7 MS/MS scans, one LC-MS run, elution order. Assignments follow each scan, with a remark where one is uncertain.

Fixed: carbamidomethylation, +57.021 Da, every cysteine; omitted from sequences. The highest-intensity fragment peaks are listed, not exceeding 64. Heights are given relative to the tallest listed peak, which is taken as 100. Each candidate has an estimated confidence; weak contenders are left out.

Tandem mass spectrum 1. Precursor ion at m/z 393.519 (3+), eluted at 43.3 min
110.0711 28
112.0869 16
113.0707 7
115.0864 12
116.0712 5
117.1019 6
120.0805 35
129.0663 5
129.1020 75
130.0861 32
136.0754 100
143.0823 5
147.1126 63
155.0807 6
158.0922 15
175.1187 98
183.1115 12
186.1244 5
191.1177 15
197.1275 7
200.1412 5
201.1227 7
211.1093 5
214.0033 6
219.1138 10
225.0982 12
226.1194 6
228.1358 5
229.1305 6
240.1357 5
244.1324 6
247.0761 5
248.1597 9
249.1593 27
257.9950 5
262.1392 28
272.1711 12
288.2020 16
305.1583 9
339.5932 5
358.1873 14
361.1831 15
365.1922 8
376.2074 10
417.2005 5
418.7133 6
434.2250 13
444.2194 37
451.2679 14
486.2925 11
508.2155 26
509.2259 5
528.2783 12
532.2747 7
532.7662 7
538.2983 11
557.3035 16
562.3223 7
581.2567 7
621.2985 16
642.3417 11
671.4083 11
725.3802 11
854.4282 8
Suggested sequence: KGPEADSEW[+3.9949]R (0.40)
Labelled peaks: {"y1": 175.1187, "Imm-R-NH3": 112.0869, "y1-NH3": 158.0922, "y2": 365.1922, "y4": 581.2567, "b2": 186.1244}

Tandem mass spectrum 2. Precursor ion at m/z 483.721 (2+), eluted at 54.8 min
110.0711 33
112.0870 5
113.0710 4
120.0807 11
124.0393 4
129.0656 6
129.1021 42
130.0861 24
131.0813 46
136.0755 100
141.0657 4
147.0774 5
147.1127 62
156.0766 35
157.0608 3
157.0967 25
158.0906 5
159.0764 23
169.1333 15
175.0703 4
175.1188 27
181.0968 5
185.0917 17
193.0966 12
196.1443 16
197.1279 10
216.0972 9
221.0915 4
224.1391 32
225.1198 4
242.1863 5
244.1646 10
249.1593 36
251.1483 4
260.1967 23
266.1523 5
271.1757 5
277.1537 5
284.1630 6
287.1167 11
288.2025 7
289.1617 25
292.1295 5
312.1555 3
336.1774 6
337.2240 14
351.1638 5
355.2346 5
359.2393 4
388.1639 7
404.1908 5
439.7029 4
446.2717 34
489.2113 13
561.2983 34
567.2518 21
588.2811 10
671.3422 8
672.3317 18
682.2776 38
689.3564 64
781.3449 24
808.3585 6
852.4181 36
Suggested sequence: SAGYVTTMH (0.95)
Calculated mass: 965.4277 Da
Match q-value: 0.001
Peptide ends: one end was not made by the enzyme
Order taken from the database: S1-A2
Labelled peaks: {"Imm-Y": 136.0755, "a2": 131.0813, "y1": 156.0766, "Imm-H": 110.0711, "b2": 159.0764, "y4": 489.2113, "y2": 287.1167, "y5": 588.2811, "b3": 216.0972, "y3": 388.1639, "y7": 808.3585, "AGY internal": 292.1295, "b2-H2O": 141.0657}

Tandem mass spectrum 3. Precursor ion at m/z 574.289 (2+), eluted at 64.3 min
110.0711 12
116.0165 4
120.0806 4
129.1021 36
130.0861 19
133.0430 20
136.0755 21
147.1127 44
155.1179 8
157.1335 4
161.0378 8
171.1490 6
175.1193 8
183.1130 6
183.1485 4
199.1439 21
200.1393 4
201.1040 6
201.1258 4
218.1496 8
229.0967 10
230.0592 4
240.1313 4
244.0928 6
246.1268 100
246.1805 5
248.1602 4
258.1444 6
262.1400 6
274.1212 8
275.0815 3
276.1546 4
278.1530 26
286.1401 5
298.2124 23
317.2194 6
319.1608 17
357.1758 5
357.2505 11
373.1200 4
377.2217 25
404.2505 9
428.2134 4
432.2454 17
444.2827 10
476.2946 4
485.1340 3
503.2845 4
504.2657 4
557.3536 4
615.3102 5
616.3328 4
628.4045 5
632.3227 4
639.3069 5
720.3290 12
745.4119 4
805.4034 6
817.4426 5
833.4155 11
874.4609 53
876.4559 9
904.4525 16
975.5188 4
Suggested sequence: CIGGENLSVAK (0.99)
Calculated mass: 1146.5703 Da
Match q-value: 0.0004
Peptide ends: one end was not made by the enzyme
Order taken from the database: C1-I2, G4-L7
Labelled peaks: {"a2": 246.1268, "y9": 874.4609, "y1": 147.1127, "y1-H2O": 129.1021, "a1": 133.0430, "y1-NH3": 130.0861, "y4": 404.2505, "y2": 218.1496, "b2": 274.1212, "y3": 317.2194, "GGE internal": 244.0928, "SVA internal": 258.1444, "ENL internal": 357.1758, "y8": 817.4426, "y2-H2O": 200.1393, "y2-NH3": 201.1258}

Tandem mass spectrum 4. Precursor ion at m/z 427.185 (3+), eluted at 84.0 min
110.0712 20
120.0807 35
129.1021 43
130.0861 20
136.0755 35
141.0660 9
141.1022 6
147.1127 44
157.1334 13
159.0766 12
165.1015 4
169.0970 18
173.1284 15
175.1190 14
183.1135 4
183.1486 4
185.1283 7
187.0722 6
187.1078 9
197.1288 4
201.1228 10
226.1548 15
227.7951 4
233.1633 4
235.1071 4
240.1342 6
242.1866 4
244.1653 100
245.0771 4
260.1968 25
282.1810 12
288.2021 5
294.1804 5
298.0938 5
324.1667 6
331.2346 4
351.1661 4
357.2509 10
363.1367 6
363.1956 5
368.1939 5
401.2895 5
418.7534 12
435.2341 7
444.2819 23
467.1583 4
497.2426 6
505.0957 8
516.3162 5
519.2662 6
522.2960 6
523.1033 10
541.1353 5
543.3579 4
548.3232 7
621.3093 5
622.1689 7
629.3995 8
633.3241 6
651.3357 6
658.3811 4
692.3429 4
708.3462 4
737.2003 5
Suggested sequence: GEGPEVDVSLPK, carrying an iron(III) ion in place of three protons (+52.911 Da) at an undetermined site (0.90)
Labelled peaks: {"y2": 244.1653, "y1": 147.1127, "y1-H2O": 129.1021, "y4": 444.2819, "y1-NH3": 130.0861, "y2-H2O": 226.1548, "a2": 159.0766, "b5": 523.1033, "y3": 357.2509, "b5-H2O": 505.0957, "b6": 622.1689, "b2": 187.0722, "b7": 737.2003, "y5": 543.3579, "y6": 658.3811}

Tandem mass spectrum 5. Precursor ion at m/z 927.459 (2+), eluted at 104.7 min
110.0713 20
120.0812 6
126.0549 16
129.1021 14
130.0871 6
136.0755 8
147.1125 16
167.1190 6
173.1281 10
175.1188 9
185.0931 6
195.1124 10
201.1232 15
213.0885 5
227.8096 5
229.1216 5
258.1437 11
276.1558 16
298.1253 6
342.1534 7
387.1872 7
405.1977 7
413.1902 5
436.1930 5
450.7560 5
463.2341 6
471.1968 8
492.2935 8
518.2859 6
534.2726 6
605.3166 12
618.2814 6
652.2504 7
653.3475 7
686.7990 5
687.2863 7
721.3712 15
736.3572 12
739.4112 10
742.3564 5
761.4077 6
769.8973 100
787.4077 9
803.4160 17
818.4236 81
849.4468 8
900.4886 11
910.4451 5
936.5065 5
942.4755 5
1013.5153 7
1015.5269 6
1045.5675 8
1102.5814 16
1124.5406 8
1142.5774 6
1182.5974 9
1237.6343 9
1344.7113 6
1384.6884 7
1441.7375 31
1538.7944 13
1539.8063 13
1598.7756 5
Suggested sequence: MSPPPGNAGPVIMSLEEK (0.99)
Calculated mass: 1852.9063 Da
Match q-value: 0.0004
Peptide ends: one end was not made by the enzyme
Order taken from the database: M1-S2, P5-A8, P10-V11
Labelled peaks: {"y15 2+": 769.8973, "y16 2+": 818.4236, "y14": 1441.7375, "y1": 147.1125, "y10": 1102.5814, "y2": 276.1558, "y14 2+": 721.3712, "SL internal": 201.1232, "y1-H2O": 129.1021, "y15 isotope": 1539.8063, "y15": 1538.7944, "y5": 605.3166, "y6": 736.3572, "y2-H2O": 258.1437, "PP internal": 195.1124, "SL-CO internal": 173.1281, "y7": 849.4468, "y9": 1045.5675, "y3-H2O": 387.1872, "y3": 405.1977, "PP-CO internal": 167.1190, "y1-NH3": 130.0871, "y4": 518.2859, "b3-H2O": 298.1253, "SP internal": 185.0931, "PPPGN internal": 463.2341, "b4": 413.1902}

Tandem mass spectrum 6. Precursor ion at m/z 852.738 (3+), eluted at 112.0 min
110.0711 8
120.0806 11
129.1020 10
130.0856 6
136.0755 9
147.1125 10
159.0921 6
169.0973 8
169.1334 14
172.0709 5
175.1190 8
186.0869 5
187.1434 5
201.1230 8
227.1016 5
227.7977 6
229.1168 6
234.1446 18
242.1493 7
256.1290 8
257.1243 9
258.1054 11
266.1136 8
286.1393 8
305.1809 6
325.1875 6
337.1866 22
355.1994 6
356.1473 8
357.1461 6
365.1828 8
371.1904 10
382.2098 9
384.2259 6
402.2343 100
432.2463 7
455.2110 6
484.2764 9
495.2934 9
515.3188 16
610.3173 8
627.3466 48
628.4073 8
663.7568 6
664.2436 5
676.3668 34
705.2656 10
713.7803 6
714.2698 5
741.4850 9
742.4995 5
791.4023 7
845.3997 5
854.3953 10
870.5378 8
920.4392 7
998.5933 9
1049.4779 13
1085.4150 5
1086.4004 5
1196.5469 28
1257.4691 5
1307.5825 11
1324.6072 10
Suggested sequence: NGPGFHNDMDGN[+0.9840]STIQELLIPASK (0.35); alternatively N[+0.9840]GPGFHNDMDGNSTIQELLIPASK (0.30); alternatively NGPGFHN[+0.9840]DMDGNSTIQELLIPASK (0.25)
Too few site-determining ions to place the modification firmly.
Labelled peaks under the best match: {"y4": 402.2343, "b23-H2O 2+": 1196.5469, "y2": 234.1446, "y5": 515.3188, "Imm-F": 120.0806, "IQE internal": 371.1904, "y1-H2O": 129.1020, "y1": 147.1125, "y7": 741.4850, "y9": 998.5933, "IQEL internal": 484.2764, "PAS internal": 256.1290, "PA internal": 169.0973, "y6": 628.4073, "y8": 870.5378, "Imm-H": 110.0711, "IQ internal": 242.1493, "b13-H2O 2+": 663.7568, "y4-H2O": 384.2259, "y1-NH3": 130.0856, "y3": 305.1809, "b5-H2O": 455.2110, "b10": 1085.4150, "b14-H2O 2+": 714.2698, "b2": 172.0709, "b12": 1257.4691, "b13-NH3 2+": 664.2436}

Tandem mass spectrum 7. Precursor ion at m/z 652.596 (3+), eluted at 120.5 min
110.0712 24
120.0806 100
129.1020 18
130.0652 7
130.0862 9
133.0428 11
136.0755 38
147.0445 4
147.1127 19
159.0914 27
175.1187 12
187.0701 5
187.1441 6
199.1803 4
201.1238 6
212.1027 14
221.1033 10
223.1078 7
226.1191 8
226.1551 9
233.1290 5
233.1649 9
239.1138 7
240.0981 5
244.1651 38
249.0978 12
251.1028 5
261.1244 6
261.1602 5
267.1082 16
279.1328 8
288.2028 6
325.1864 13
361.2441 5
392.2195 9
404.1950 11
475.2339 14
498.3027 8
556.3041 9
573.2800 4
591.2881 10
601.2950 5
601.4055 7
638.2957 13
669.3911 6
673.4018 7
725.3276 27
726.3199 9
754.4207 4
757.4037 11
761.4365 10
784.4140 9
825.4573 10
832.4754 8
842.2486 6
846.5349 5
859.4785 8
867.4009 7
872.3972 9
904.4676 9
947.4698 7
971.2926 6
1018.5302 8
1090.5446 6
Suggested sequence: GDPQVYEELFSYACPK and an iron(III) ion in place of three protons (+52.911 Da), position not fixed by the fragments (0.90)
Labelled peaks: {"Imm-F": 120.0806, "Imm-Y": 136.0755, "y2": 244.1651, "y6": 725.3276, "y1": 147.1127, "y1-H2O": 129.1020, "y4": 475.2339, "PQV internal": 325.1864, "y5": 638.2957, "y3": 404.1950, "Imm-C(cam)": 133.0428, "y7": 872.3972, "y1-NH3": 130.0862, "y2-H2O": 226.1551, "b8": 971.2926, "b7": 842.2486}

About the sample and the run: The sample was prepared from Mus musculus. Digestion enzyme: trypsin. The peptide ions were fragmented by HCD; the mass spectrometer was Orbitrap Exploris 480.